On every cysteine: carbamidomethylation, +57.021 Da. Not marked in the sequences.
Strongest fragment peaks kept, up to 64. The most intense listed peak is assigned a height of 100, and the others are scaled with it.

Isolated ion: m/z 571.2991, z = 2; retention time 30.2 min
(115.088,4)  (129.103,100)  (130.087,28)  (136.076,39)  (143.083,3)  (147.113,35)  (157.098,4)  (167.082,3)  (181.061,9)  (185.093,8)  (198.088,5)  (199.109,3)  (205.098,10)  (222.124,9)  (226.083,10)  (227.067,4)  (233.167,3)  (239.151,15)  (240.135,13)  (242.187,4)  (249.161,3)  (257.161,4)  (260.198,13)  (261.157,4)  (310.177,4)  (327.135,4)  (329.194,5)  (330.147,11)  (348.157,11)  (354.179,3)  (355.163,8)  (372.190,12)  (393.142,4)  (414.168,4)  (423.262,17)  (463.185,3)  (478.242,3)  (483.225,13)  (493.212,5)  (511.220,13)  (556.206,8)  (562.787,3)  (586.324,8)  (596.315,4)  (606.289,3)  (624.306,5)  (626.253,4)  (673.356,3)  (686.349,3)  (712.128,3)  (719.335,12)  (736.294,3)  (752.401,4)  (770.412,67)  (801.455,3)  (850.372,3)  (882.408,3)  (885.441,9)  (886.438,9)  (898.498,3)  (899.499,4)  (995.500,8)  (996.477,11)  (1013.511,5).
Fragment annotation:
  147.113 y(1) +K
  260.198 y(2) +L
  423.262 y(3) +Y
  586.324 y(4) +Y
  673.356 y(5) +S
  770.412 y(6) +P
  885.441 y(7) +D
  1013.511 y(8) +Q
  257.161 b(2) +KQ
  372.190 b(3) +D
  719.335 b(6) +PSY
  882.408 b(7) +Y
  995.500 b(8) +L
  129.103 y(1)-H2O
  130.087 y(1)-NH3
  242.187 y(2)-H2O
  752.401 y(6)-H2O
  996.477 y(8)-NH3
  239.151 b(2)-H2O
  240.135 b(2)-NH3
  354.179 b(3)-H2O
  355.163 b(3)-NH3
  562.787 p-NH3++
  157.098 int(PS-CO)
  167.082 int(PS-H2O)
  185.093 int(PS)
  327.135 int(YY)
  330.147 int(PSY-H2O)
  348.157 int(PSY)
  414.168 int(SYY)
  463.185 int(DPSY)
  511.220 int(PSYY)
  624.306 int(PSYYL)
  136.076 immonium Y
  886.438 y(7) M+1
Leading candidate: KQDPSYYLK, firm, 99%
Mods: none | Chemical formula: C53H80N12O16 | Theoretical neutral mass: 1140.5815 Da | Mass error: +1.9 ppm | Backbone bonds with an ion: 8 of 8 | Order taken from the database: none

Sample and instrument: Species: Homo sapiens. Peptide fragmentation: HCD.